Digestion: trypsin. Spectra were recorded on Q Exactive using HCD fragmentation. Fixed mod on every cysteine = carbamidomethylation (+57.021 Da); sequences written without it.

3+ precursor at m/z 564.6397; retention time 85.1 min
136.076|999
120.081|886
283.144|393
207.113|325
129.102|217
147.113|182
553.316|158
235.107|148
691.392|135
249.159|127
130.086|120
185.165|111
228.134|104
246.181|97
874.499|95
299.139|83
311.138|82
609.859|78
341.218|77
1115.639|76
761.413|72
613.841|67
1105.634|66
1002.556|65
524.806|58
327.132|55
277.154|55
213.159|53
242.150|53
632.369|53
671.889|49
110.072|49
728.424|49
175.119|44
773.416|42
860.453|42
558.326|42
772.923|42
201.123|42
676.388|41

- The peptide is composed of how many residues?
  14 residues long.

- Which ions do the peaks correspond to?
  * 147.113 = y1 +K
* 246.181 = y2 +V
* 676.388 = y6
* 524.806 = y9++ +PFK
* 1105.634 = y10 +G
* 553.316 = y10++
* 609.859 = y11++ +L
* 691.392 = y12++ +Y
* 772.923 = y13++ +Y
* 311.138 = b2 +FY
* 129.102 = y1-H2O
* 130.086 = y1-NH3
* 283.144 = a2
* 185.165 = int(IV-CO)
* 213.159 = int(IV)
* 249.159 = int(YL-CO)
* 277.154 = int(YL)
* 299.139 = int(YY-CO)
* 327.132 = int(YY)
* 120.081 = immonium F
* 136.076 = immonium Y

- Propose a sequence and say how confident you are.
  FYYLGPFKDTTIVK
Assignment confidence: 0.99
Alternative assignments: none in contention